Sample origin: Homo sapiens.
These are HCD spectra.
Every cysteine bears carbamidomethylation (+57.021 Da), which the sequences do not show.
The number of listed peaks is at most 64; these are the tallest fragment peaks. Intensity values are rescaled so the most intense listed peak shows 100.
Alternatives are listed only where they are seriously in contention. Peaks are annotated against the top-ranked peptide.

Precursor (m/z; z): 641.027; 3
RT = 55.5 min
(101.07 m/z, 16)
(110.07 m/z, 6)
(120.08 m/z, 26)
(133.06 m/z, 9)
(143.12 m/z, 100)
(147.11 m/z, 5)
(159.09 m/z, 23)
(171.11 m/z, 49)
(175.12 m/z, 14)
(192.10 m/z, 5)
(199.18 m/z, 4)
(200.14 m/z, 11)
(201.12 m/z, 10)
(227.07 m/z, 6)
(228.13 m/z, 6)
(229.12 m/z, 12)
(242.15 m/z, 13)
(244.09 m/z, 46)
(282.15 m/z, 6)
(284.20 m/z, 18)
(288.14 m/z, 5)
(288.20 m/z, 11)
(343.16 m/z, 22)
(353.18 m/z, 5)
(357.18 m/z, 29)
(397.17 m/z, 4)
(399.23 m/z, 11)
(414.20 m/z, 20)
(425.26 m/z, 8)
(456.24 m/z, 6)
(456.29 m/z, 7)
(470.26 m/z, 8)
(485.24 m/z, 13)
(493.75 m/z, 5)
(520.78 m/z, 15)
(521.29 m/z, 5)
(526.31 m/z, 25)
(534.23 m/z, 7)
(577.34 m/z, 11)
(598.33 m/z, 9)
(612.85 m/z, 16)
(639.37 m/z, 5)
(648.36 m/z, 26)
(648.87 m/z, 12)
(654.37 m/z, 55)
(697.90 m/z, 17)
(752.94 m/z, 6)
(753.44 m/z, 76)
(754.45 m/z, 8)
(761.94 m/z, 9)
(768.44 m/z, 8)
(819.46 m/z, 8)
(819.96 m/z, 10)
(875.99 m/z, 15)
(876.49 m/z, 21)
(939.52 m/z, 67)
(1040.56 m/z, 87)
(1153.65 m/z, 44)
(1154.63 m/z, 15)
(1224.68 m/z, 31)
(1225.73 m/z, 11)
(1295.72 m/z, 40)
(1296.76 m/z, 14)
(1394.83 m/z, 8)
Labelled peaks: 175.12 is y1, 288.20 is y2, 425.26 is y3, 526.31 is y4, 654.37 is y5, 753.44 is y6, 939.52 is y7, 470.26 is y7++, 1040.56 is y8, 520.78 is y8++, 1153.65 is y9, 577.34 is y9++, 1224.68 is y10, 612.85 is y10++, 1295.72 is y11, 648.36 is y11++, 697.90 is y12++, 761.94 is y13++, 819.46 is y14++, 875.99 is y15++, 171.11 is b2, 284.20 is b3, 399.23 is b4, 768.44 is b8, 639.37 is y11-H2O++, 752.94 is y13-H2O++, 143.12 is a2, 200.14 is int(QV-CO), 201.12 is int(LD-CO), 228.13 is int(QV), 229.12 is int(LD), 242.15 is int(VAA), 244.09 is int(DQ), 288.14 is int(TW), 343.16 is int(DQV), 357.18 is int(LDQ), 414.20 is int(DQVA), 456.24 is int(LDQV), 101.07 is Q immonium, 110.07 is H immonium, 159.09 is W immonium, 819.96 is y14++ isotope, 876.49 is y15++ isotope
First choice: GLLDQVAALTWVQTHIR
Certainty: 0.99
Modifications: none
Formula: C87H141N25O24
Monoisotopic mass: 1920.0581 Da
Intensity explained: 85%
Bonds covered: 15 of 16
Protein match: Thyroglobulin (TG, P01266)
Protein positions: 2355-2371
Neutral mass: 1920.059 Da
Order not shown by the fragments: G1-L2